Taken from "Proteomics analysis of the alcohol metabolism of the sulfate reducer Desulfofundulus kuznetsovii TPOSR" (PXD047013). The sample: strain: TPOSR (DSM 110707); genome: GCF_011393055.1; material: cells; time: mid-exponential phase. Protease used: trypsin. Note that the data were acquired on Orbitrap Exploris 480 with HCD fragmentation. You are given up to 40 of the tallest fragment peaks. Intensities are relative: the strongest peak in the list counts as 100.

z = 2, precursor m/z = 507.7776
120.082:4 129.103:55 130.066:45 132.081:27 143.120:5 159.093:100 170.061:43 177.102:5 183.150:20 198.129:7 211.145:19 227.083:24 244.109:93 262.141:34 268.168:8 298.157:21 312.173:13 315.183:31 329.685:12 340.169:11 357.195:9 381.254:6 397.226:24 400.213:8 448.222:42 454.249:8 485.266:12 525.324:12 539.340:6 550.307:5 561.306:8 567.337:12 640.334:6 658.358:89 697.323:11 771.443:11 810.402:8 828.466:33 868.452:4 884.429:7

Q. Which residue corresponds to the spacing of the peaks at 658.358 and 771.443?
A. The spacing comes out at 113.085. That corresponds to leucine or isoleucine (L/I), residue mass 113.084.

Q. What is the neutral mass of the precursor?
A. (m/z − 1.00728) × 2 = 1013.541 Da.

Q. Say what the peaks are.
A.
y2+ +KD: 262.14
y3+ +W: 448.22
y4+ +I: 561.31
y5+ +P: 658.36
y5++: 329.69
y6+ +L: 771.44
y7+ +G: 828.47
b2+ +WG: 244.11
b3+ +L: 357.20
b4+ +P: 454.25
b5+ +I: 567.34
a5+: 539.34
int(LP-CO): 183.15
int(LP): 211.15
int(GLP): 268.17
int(WK): 315.18
int(GLPI): 381.25
int(PIW): 397.23
int(PIWK): 525.32
imm W: 159.09

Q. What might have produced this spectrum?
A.
#1 WGLPIWKD (99%)